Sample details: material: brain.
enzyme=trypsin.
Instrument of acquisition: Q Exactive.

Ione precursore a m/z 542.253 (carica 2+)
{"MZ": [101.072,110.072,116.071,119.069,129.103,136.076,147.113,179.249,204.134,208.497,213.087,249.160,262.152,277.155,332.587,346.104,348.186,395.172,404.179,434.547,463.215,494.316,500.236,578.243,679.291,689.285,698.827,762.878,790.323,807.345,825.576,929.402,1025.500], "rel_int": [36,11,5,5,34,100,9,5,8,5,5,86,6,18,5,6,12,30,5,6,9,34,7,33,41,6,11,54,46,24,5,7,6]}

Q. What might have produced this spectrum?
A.
1) YLQTN[+0.9840]DGSGK, very strong

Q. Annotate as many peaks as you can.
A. 147.113 -> y1 | 204.134 -> y2 | 348.186 -> y4 | 463.215 -> y5 | 578.243 -> y6 | 679.291 -> y7 | 807.345 -> y8 | 404.179 -> y8^2 | 277.155 -> b2 | 129.103 -> y1-18 | 790.323 -> y8-17 | 395.172 -> y8-18^2 | 249.160 -> a2 | 101.072 -> immonium Q | 136.076 -> immonium Y

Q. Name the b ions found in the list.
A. b2.

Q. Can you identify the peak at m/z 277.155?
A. It is b2 at m/z 277.155: the first 2 residues (YL), charge 1+.

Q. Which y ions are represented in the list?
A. y1, y2, y4, y5, y6, y7 and y8.